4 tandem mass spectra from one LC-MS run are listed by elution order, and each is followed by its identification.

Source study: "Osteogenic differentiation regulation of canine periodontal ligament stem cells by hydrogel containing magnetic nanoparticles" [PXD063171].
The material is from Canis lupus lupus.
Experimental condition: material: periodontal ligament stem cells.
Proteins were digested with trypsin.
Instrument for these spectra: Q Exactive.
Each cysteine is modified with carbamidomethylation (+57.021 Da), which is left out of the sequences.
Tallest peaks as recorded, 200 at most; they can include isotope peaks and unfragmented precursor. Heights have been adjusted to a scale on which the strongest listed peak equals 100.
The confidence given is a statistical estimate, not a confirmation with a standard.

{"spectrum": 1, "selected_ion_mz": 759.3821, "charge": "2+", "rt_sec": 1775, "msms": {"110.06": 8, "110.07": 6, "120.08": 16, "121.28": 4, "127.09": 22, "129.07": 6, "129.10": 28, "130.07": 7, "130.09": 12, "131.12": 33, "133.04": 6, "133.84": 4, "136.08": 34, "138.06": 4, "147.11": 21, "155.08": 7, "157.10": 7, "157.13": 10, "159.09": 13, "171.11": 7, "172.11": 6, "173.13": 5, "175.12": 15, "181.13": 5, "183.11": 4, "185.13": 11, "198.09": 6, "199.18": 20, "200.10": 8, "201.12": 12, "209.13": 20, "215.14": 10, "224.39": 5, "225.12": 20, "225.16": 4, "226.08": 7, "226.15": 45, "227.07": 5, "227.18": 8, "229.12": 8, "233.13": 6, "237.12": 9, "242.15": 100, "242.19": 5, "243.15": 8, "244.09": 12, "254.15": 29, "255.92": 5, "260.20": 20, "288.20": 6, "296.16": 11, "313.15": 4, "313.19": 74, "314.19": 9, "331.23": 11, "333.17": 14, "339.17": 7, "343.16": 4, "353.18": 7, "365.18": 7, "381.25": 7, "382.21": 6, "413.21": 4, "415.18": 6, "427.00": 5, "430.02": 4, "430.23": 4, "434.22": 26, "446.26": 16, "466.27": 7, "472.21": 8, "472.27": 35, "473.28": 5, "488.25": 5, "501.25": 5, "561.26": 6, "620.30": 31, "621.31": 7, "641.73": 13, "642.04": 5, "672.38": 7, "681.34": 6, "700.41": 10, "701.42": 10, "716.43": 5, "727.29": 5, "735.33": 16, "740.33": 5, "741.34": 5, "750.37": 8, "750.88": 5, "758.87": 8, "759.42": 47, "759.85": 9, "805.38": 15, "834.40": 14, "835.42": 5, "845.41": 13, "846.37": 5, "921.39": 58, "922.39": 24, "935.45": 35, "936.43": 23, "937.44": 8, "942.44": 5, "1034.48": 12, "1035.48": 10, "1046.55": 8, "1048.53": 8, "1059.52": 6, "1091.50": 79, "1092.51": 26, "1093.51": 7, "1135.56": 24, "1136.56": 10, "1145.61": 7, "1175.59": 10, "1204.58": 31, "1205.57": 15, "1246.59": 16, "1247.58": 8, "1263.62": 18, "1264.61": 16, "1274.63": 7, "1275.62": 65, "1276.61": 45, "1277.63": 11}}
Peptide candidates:
#1 IQALGLGEDWTGEK as its M+1 isotope - 90%
Intensity explained: 42%
Order not shown by the fragments: I1-Q2, G7-E8, G12-E13
Fragment annotation:
  242.15 b_2
  1091.50 y_10
  313.19 b_3
  1275.62 y_12
  921.39 y_8
  1276.61 y_12 13C
  1204.58 y_11
  620.30 y_5
  129.10 y_1-H2O
  1092.51 y_10 13C
  434.22 y_4
  922.39 y_8 13C
  147.11 y_1
  225.12 b_2-NH3
  735.33 y_6
  333.17 y_3
  159.09 immonium W
  130.09 y_1-NH3
  1034.48 y_9
  296.16 b_3-NH3
  1035.48 y_9 13C
  314.19 b_3 13C
  750.37 precursor-NH3(2+)
  243.15 b_2 13C
  1093.51 y_10 13C2
  621.31 y_5 13C
  466.27 b_5-NH3
  415.18 int. LGED
  750.88 precursor-NH3(2+) 13C

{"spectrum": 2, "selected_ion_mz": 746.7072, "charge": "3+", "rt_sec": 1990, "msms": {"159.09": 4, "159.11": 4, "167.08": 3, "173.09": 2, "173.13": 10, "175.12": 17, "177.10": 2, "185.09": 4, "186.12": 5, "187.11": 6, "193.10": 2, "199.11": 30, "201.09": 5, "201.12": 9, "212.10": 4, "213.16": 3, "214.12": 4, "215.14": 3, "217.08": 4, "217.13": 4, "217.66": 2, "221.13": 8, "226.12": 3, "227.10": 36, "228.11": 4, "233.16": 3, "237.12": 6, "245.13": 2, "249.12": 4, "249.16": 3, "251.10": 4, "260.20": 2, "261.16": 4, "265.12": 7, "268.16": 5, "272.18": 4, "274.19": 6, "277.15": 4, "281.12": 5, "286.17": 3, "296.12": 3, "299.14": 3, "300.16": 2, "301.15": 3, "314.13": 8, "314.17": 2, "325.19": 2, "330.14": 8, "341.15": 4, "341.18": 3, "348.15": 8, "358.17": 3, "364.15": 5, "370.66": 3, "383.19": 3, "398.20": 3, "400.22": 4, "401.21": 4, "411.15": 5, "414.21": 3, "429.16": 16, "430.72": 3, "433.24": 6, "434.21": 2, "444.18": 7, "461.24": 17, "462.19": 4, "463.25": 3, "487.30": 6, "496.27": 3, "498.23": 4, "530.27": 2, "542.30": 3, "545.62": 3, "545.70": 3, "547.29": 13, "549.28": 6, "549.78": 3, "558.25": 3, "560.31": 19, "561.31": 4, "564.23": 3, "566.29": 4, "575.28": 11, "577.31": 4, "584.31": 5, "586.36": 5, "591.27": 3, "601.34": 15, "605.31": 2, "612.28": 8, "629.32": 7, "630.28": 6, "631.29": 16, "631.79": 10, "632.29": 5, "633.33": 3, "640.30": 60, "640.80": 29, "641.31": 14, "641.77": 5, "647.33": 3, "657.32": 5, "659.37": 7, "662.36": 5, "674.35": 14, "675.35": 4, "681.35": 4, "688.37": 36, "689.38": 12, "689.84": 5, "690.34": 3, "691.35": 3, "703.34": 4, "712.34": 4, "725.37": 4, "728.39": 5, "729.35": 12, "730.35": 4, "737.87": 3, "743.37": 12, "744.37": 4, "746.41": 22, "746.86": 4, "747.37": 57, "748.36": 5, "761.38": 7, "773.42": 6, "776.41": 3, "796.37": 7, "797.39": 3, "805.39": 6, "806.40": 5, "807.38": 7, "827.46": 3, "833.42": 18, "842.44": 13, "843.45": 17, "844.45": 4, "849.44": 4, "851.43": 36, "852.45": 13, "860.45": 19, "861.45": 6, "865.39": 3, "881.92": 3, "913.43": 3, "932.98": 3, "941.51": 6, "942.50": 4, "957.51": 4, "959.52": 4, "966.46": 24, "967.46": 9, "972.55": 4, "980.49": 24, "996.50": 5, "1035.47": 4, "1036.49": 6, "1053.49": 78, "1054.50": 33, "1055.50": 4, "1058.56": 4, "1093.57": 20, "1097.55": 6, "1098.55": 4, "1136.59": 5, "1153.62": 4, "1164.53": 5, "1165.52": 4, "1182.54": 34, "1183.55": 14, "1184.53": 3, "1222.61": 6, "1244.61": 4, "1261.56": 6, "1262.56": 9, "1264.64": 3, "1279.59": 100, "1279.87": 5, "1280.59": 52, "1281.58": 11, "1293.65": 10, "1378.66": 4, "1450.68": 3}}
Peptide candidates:
#1 VSVNPSYLVPESDYSNNVVR - 99%
Precursor error: +1.5 ppm
Intensity explained: 61%
Order not shown by the fragments: V1-S2, P5-S6, Y7-L8, N17-V18
Fragment annotation:
  1279.59 y_11
  1053.49 y_9
  640.30 y_11(2+)
  1280.59 y_11 13C
  688.37 y_6
  227.10 int. PE
  851.43 y_7
  1182.54 y_10
  1054.50 y_9 13C
  199.11 int. PE-CO
  640.80 y_11(2+) 13C
  966.46 y_8
  860.45 b_8
  560.31 int. PSYLV
  833.42 y_7-H2O
  461.24 int. PSYL
  175.12 y_1
  631.29 y_11-H2O(2+)
  429.16 int. PESD
  601.34 y_5
  641.31 y_11(2+) 13C2
  1183.55 y_10 13C
  842.44 b_8-H2O
  729.35 b_7-H2O
  689.38 y_6 13C
  1281.58 y_11 13C2
  631.79 y_11-H2O(2+) 13C
  1262.56 y_11-NH3
  967.46 y_8 13C
  348.15 int. PSY
  314.13 int. PES
  330.14 int. PSY-H2O
  941.51 b_9-H2O
  1261.56 y_11-H2O
  187.11 b_2
  274.19 y_2
  861.45 b_8 13C
  487.30 y_4
  689.84 y_12(2+)
  584.31 b_6
  186.12 int. VN-CO
  1164.53 y_10-H2O
  632.29 y_11-H2O(2+) 13C2
  268.16 b_3-H2O
  281.12 int. NPS-H2O
  1165.52 y_10-H2O 13C
  159.11 a_2
  214.12 int. VN
  212.10 int. NP
  228.11 int. PE 13C
  1378.66 y_12
  1055.50 y_9 13C2
  185.09 int. PS
  251.10 int. SY
  730.35 b_7-H2O 13C
  959.52 b_9
  561.31 int. PSYLV 13C
  566.29 b_6-H2O
  277.15 int. YL
  400.22 b_4
  217.08 int. ES
  942.50 b_9-NH3
  462.19 int. NPSY
  286.17 b_3
  383.19 b_4-NH3
  301.15 int. SVN
  690.34 y_12(2+) 13C
  296.12 int. PES-H2O
  299.14 int. NPS
  249.16 int. YL-CO
  213.16 int. LV
  463.25 int. SYLV
  167.08 int. PS-H2O

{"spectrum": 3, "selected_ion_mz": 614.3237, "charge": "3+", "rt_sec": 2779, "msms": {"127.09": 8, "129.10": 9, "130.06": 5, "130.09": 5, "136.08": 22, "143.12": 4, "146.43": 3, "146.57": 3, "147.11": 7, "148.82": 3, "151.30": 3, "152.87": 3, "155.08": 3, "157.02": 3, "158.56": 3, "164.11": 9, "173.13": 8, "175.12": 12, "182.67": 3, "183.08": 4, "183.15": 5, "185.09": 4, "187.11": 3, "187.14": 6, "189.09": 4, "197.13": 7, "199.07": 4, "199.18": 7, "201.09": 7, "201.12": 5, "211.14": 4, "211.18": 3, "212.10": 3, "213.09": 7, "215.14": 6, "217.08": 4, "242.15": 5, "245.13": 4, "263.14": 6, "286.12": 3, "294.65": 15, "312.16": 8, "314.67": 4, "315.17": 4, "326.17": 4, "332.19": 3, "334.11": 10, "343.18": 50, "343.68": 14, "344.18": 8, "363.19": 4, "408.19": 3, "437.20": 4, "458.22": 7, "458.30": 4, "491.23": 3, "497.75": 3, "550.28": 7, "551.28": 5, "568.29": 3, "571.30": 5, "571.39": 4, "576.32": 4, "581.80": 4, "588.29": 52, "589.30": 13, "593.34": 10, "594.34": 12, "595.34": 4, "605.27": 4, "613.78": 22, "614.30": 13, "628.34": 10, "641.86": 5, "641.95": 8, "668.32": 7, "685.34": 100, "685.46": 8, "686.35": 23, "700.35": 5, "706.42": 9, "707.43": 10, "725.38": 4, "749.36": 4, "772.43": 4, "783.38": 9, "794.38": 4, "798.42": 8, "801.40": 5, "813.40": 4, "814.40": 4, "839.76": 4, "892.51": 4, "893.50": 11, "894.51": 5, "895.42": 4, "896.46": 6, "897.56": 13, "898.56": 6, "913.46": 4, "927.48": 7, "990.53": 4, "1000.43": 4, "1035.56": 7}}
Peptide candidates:
#1 DTIQLETLELPPGCVR - 99%
Precursor error: +5.0 ppm
Intensity explained: 50%
Order not shown by the fragments: D1-T2, I3-Q4, P12-V15
Fragment annotation:
  685.34 y_6
  588.29 y_5
  343.18 y_6(2+)
  686.35 y_6 13C
  294.65 y_5(2+)
  343.68 y_6(2+) 13C
  589.30 y_5 13C
  175.12 y_1
  783.38 b_7-H2O
  798.42 y_7
  344.18 int. LET
  127.09 int. PG-CO
  312.16 b_3-H2O
  668.32 y_6-NH3
  458.22 b_4
  927.48 y_8
  197.13 int. TI-H2O
  896.46 b_8-H2O
  187.14 int. TI-CO
  215.14 int. TI
  242.15 int. IQ
  571.30 b_5
  183.15 int. LP-CO
  801.40 b_7
  700.35 b_6
  189.09 a_2
  217.08 b_2
  199.07 b_2-H2O
  326.17 int. LET-H2O
  211.14 int. LP
  155.08 int. PG

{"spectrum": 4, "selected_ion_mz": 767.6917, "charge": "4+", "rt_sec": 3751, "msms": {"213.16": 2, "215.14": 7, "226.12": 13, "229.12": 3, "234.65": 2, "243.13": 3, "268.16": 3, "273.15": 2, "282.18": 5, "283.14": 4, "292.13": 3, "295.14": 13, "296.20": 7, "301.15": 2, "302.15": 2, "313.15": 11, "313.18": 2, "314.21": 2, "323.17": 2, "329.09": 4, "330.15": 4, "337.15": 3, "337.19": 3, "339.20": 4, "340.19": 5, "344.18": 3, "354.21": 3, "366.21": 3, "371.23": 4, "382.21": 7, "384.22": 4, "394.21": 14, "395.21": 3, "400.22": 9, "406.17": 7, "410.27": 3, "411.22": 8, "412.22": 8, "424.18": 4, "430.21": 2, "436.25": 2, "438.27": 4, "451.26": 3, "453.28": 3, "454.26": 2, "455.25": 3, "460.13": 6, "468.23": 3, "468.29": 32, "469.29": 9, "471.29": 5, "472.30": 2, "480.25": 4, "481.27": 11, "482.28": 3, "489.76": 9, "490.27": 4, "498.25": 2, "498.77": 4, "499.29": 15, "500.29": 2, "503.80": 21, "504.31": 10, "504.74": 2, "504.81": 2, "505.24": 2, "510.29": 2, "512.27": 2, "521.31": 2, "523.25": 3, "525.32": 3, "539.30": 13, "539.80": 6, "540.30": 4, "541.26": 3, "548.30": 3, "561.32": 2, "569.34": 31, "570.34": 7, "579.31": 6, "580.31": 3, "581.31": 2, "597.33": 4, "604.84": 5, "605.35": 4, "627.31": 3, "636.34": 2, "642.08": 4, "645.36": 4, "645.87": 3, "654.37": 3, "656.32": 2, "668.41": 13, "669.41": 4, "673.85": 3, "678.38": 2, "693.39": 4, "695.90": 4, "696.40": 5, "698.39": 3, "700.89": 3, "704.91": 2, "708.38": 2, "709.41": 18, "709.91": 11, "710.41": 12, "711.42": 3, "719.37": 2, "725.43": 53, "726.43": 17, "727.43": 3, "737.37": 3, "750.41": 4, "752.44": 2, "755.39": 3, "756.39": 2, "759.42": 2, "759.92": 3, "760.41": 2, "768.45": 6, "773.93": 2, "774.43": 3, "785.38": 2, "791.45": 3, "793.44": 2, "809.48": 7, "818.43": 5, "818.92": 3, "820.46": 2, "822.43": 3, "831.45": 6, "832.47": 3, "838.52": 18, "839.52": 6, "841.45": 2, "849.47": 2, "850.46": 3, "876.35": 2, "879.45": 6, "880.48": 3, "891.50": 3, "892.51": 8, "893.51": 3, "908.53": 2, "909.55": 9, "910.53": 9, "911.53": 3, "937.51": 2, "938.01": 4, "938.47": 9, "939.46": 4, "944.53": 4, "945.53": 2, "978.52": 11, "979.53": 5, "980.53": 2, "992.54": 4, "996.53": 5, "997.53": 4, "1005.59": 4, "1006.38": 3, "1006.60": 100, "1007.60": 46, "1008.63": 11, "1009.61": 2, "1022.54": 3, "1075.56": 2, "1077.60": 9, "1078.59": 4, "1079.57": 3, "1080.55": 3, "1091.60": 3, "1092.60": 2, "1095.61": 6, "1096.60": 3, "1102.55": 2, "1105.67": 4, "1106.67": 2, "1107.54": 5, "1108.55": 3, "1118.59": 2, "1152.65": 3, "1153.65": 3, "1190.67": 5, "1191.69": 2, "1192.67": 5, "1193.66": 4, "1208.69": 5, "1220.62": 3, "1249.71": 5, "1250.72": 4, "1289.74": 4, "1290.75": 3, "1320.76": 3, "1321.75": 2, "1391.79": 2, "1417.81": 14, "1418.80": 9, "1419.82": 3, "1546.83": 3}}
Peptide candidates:
#1 VVGGSVPLEASVLVTIEPAGSVPALGVTPPVR - 99%
Precursor error: +1.6 ppm
Intensity explained: 56%
Order not shown by the fragments: V1-G4, P7-S11, V14-I16, G20-S21, P29-R32
Fragment annotation:
  1006.60 y_10
  725.43 y_7
  1007.60 y_10 13C
  468.29 y_4
  569.34 y_5
  503.80 y_10(2+)
  838.52 y_8
  726.43 y_7 13C
  499.29 b_6
  1417.81 y_15
  226.12 int. PAG
  668.41 y_6
  978.52 b_11-H2O
  313.15 int. PAGS
  481.27 b_6-H2O
  504.31 y_10(2+) 13C
  909.55 y_9
  400.22 b_5
  1077.60 b_12-H2O
  1418.80 y_15 13C
  469.29 y_4 13C
  412.22 int. PAGSV
  411.22 int. PLEA
  382.21 b_5-H2O
  215.14 int. TI
  570.34 y_5 13C
  296.20 int. LVT-H2O
  839.52 y_8 13C
  1095.61 b_12
  979.53 b_11-H2O 13C
  340.19 int. PLE
  1249.71 y_13
  1190.67 b_13-H2O
  996.53 b_11
  1208.69 b_13
  282.18 int. PAL
  471.29 a_6
  339.20 int. PALG
  669.41 y_6 13C
  1250.72 y_13 13C
  438.27 int. PALGV
  1289.74 b_14-H2O
  1105.67 y_11
  997.53 b_11 13C
  891.50 b_10-H2O
  354.21 y_3-NH3
  451.26 y_4-NH3
  268.16 int. VPA
  243.13 int. LE
  1419.82 y_15 13C2
  774.43 y_16(2+) 13C
  1320.76 y_14
  1290.75 b_14-H2O 13C
  344.18 int. TIE
  1106.67 y_11 13C
  504.81 y_10(2+) 13C2
  500.29 b_6 13C
  313.18 b_4
  773.93 y_16(2+)
  213.16 int. VL
  498.25 int. PLEAS
  314.21 int. LVT
  301.15 int. VGGS
  820.46 b_9-H2O
  472.30 a_6 13C
  234.65 y_4(2+)
  980.53 b_11-H2O 13C2